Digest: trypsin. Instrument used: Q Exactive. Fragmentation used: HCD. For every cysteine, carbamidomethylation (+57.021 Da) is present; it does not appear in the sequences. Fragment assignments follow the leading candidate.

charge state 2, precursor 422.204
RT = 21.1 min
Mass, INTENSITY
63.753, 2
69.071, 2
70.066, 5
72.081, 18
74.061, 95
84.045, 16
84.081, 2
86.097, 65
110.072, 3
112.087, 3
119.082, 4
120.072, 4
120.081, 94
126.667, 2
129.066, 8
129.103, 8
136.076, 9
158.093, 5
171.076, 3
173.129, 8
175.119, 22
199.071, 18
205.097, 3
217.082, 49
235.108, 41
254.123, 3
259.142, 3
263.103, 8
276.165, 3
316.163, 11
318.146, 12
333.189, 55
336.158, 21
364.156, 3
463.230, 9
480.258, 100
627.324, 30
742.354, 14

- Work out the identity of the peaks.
  y1 = 175.12, y2 = 276.17, y4 = 480.26, b2 = 235.11, y1-NH3 = 158.09, y2-NH3 = 259.14, y4-NH3 = 463.23, a3 = 336.16, Imm-T = 74.06, Imm-E-H2O = 84.05, Imm-R-NH3 = 112.09, Imm-F = 120.08

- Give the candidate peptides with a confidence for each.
  FSEGFTR (prob. 85%) or FSEFGTR (prob. 5%)
The order of two neighbouring residues is in doubt.